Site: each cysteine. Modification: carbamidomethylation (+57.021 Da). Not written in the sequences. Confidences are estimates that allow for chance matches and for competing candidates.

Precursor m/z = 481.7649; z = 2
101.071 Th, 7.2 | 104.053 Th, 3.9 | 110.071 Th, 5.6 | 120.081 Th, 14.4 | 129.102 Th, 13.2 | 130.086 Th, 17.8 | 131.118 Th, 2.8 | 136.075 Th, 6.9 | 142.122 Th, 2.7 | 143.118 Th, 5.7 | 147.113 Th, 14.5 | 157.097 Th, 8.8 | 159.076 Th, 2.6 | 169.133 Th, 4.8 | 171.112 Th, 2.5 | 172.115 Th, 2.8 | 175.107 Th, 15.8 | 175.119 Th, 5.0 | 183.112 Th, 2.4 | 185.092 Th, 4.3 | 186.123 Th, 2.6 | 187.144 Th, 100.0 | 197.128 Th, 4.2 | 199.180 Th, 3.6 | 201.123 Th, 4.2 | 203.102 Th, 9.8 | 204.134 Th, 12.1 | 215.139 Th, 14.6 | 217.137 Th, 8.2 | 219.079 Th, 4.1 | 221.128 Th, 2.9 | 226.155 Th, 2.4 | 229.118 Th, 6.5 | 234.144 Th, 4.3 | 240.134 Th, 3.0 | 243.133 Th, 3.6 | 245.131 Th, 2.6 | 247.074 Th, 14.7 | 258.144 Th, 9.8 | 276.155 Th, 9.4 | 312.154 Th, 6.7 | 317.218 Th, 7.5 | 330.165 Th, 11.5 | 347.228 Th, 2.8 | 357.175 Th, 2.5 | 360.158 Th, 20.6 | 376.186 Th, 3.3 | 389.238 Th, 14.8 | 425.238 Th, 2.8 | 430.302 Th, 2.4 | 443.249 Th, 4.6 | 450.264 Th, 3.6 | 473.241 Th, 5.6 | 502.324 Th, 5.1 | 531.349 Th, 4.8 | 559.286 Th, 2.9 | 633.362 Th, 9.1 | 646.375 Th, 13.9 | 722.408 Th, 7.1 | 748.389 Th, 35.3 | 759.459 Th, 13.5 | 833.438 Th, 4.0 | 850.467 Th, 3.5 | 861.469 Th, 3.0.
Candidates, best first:
1. TLDMILEK [99%]
Modified residues: none | Intensity explained: 62% | Backbone bonds with an ion: 7 of 7 | Precursor neutral mass: 961.515 Da | Order not fixed by the main ion series: none
Assigned peaks: 104.053 immonium M, 129.102 y1-H2O, 130.086 y1-NH3, 147.113 y1, 187.144 a2, 197.128 b2-H2O, 201.123 int(LD-CO), 215.139 b2, 217.137 int(MI-CO), 219.079 int(DM-CO), 229.118 int(LD), 243.133 int(LE), 245.131 int(MI), 247.074 int(DM), 258.144 y2-H2O, 276.155 y2, 312.154 b3-H2O, 330.165 b3, 360.158 int(LDM), 389.238 y3, 473.241 int(LDMI), 502.324 y4, 633.362 y5, 748.389 y6, 861.469 y7

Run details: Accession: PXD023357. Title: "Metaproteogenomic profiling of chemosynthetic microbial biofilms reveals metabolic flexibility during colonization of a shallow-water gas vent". Sample details: organism: microbial mat metagenome (Epsilon- and Gammaproteobacteria); material: filamentous microbial biofilm; setting: shallow-water marine gas vent, about 3 m depth; extract: total protein, Laemmli buffer and urea, in-gel trypsin digest; method: label-free nanoLC-MS/MS, C18, Q Exactive HF, data-dependent acquisition. The proteins had been digested by trypsin.